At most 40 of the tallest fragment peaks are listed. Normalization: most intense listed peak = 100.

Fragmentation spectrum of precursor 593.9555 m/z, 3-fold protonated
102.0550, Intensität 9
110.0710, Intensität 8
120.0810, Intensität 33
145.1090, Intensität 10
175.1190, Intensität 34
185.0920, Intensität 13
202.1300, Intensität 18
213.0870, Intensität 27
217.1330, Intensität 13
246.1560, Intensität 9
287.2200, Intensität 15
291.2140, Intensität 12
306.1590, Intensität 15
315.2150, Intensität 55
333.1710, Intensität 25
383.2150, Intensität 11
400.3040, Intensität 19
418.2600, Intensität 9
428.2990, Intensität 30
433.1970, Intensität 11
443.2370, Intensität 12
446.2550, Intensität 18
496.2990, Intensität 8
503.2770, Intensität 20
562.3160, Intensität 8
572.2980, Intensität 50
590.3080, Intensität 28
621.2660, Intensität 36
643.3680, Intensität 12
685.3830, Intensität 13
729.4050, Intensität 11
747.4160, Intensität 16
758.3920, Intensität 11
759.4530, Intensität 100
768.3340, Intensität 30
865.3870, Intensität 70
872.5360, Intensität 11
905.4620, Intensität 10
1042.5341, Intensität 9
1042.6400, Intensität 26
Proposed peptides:
- [iTRAQ4plex]-GMIGSLPDPFGEEMR | very strong, 99%
Modifications: an iTRAQ 4-plex tag on the N-terminus; Chemical formula: C74[13C]3H122N19[15N]O24S2; Error: -0.4 ppm; Intensity explained: 55%; Bonds covered: 10 of 14; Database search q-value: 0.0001; Source protein: Acid ceramidase (Asah1, Q9WV54); Protein positions: 102-116; Taxon: Mus musculus; Neutral mass: 1778.845 Da; Residues whose order the peaks leave open: L6-D8, G11-E13
Interpreted peaks: 865.3870 = y7, 572.2980 = b5-H2O, 621.2660 = y5, 175.1190 = y1, 120.0810 = Imm-F, 768.3340 = y6, 590.3080 = b5, 213.0870 = PD internal, 333.1710 = b2, 503.2770 = b4, 202.1300 = b1, 446.2550 = b3, 306.1590 = y2, 685.3830 = b6-H2O, 185.0920 = PD-CO internal, 433.1970 = y7^2, 145.1090 = cleaved tag, 102.0550 = Imm-E, 418.2600 = a3, 562.3160 = a5

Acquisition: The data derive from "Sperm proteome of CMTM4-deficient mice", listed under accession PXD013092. The sample comes from Mus musculus. Experimental condition: material: sperm; itraq mix: Cmtm4 knockout and wild type. The protease here was trypsin. Tandem mass spectra were obtained on Q Exactive.